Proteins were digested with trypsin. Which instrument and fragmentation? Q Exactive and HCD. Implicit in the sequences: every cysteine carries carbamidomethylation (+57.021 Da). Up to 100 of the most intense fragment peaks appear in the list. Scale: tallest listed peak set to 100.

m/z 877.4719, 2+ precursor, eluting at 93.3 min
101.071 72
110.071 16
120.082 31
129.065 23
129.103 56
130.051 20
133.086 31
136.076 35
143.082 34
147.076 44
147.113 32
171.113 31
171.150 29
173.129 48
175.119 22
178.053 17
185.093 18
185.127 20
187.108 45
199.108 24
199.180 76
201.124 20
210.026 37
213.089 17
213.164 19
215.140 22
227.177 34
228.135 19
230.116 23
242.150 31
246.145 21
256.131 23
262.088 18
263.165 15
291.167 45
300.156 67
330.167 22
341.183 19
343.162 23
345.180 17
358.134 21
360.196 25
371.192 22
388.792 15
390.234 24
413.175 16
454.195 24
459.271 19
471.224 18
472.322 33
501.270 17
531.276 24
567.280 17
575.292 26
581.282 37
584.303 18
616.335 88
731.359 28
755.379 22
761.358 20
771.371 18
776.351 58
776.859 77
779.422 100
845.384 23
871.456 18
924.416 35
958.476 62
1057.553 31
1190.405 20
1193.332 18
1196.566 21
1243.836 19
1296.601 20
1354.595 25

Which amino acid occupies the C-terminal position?
Residue: lysine (K).

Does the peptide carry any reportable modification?
No, there is none to report.

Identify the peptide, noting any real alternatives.
ILQNDLVLNDPEVSGK, probability 99%

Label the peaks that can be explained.
147.11: y1; 291.17: y3; 390.23: y4; 616.34: y6; 731.36: y7; 958.48: y9; 1057.55: y10; 227.18: b2; 584.30: b5; 129.10: y1-18; 187.11: y2-17; 501.27: y5-18; 755.38: y14-18^2; 567.28: b5-17; 779.42: b7-17; 199.18: a2; 343.16: int. NDL; 358.13: int. QND; 471.22: int. LQND; 101.07: immonium Q